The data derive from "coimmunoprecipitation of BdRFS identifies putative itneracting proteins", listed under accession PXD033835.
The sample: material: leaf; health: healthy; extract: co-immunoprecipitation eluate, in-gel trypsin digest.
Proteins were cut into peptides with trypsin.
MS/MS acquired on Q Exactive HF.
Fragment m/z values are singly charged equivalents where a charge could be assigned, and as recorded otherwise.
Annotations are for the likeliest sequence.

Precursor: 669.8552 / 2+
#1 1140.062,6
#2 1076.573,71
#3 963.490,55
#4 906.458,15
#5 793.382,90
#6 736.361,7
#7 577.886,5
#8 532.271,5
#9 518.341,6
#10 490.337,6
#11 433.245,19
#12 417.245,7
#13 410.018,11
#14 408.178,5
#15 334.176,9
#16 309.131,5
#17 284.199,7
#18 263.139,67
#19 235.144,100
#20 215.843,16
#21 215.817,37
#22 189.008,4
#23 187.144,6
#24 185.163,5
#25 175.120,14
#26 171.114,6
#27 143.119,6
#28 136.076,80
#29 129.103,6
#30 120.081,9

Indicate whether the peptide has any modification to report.
No, none to report.

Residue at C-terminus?
Arginine, written R.

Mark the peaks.
y1: 175.120
y3: 417.245
y4: 532.271
y6: 736.361
y7: 793.382
y9: 963.490
y10: 1076.573
b2: 263.139
b4: 433.245
a2: 235.144
internal LG-CO: 143.119
internal LG: 171.114
immonium F: 120.081
immonium Y: 136.076

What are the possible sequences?
YVLGIGGFDLER
Probability correct: 99%

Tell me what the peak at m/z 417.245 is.
m/z 417.245 represents y3, namely the last 3 residues (LER), charge 1+.

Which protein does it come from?
CobW C-terminal domain-containing protein (LOC100836558, I1IDJ6), residues 284 to 295.

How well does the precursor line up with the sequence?
The mass error is -1.6 ppm, as the calculated m/z is 669.8563.